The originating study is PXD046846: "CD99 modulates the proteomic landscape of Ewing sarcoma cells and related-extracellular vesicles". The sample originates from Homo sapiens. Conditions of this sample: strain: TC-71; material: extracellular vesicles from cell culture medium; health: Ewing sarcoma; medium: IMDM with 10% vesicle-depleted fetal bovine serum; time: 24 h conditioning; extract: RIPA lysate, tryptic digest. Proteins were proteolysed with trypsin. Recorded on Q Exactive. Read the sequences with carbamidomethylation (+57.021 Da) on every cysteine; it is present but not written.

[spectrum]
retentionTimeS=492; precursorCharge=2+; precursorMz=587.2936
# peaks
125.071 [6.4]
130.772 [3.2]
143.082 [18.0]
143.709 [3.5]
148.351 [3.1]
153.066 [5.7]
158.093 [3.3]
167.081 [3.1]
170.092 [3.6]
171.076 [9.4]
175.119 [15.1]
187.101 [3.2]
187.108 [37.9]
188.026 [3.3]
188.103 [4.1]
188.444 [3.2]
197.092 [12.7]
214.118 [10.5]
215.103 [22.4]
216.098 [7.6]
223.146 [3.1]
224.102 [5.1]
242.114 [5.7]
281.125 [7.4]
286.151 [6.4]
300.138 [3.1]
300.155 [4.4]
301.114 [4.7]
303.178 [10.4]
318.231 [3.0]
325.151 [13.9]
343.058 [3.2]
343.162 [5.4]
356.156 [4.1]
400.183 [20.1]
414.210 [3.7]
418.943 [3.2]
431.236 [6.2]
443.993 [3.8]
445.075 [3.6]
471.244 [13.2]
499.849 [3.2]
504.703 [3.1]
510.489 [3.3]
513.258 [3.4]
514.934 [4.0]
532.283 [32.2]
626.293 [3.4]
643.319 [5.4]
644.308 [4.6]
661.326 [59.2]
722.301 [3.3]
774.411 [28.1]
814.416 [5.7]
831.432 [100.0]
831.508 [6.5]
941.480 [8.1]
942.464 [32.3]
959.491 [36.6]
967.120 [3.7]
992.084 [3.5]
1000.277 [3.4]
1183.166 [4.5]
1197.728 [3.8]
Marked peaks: [(175.119, "y1 +R"), (303.178, "y2 +Q"), (431.236, "y3 +Q"), (532.283, "y4 +T"), (661.326, "y5 +E"), (774.411, "y6 +L"), (831.432, "y7 +G"), (959.491, "y8 +Q"), (215.103, "b2 +(+26.02)-TS"), (343.162, "b3 +Q"), (400.183, "b4 +G"), (158.093, "y1-17"), (286.151, "y2-17"), (414.210, "y3-17"), (643.319, "y5-18"), (941.480, "y8-18"), (942.464, "y8-17"), (471.244, "y8-18^2"), (197.092, "b2-18"), (325.151, "b3-18"), (187.108, "a2"), (188.103, "internal-SQ-28"), (216.098, "internal-SQ"), (300.155, "internal-GLE")]
Top hit: (+26.02)-TSQGLETQQR
Confidence in the match: good
Could also be: nothing close
Calculated mass: 1172.5786 Da; Mass error: -5.0 ppm; Intensity explained: 73%; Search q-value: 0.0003; From protein: Complement C3 (C3, Q2UVX4); Protein positions: 646-655; Taxon: Bos taurus